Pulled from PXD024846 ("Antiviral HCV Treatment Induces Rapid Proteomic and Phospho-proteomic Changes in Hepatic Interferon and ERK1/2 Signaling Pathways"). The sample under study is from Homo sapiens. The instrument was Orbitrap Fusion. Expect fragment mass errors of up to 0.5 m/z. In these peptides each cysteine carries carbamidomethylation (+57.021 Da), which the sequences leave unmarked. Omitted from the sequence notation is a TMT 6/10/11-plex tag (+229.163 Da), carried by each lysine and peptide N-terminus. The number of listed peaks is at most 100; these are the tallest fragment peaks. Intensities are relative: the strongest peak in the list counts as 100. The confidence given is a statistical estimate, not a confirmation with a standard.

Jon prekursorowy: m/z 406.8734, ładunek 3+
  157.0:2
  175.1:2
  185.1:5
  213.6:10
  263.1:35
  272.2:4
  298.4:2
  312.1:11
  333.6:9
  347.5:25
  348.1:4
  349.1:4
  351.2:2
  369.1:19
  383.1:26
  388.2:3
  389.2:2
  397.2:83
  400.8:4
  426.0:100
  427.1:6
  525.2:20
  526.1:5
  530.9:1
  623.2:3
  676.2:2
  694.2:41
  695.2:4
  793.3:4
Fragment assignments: [(175.1, "y1 +R"), (272.2, "y2 +P"), (369.1, "y3 +P"), (185.1, "y3(2+)"), (213.6, "y4(2+) +G"), (263.1, "y5(2+) +V"), (623.2, "b3 +S(ph)EP"), (312.1, "b3(2+)"), (694.2, "b4 +A"), (793.3, "b5 +V"), (157.0, "y1-H2O"), (351.2, "y3-H2O"), (676.2, "b4-H2O"), (388.2, "b5-H2O(2+)"), (347.5, "b4(2+) or y7(2+)"), (397.2, "b5(2+) or b1"), (426.0, "y4 or b6(2+)"), (525.2, "y5 or b3-H3PO4"), (400.8, "p-H2O(3+)"), (695.2, "b4+i")]
Top candidate: S(ph)EPAVGPPR (confidence 99%)
Molecular formula: C47[13C]4H85N13[15N]O18P; Calculated mass: 1217.6008 Da; Mass error: -2.0 ppm; Backbone bonds with an ion: 6 of 8; Source protein: Sorbin and SH3 domain-containing protein 2 (SORBS2, O94875); Residues: 259-267; Observed mass: 1217.598 Da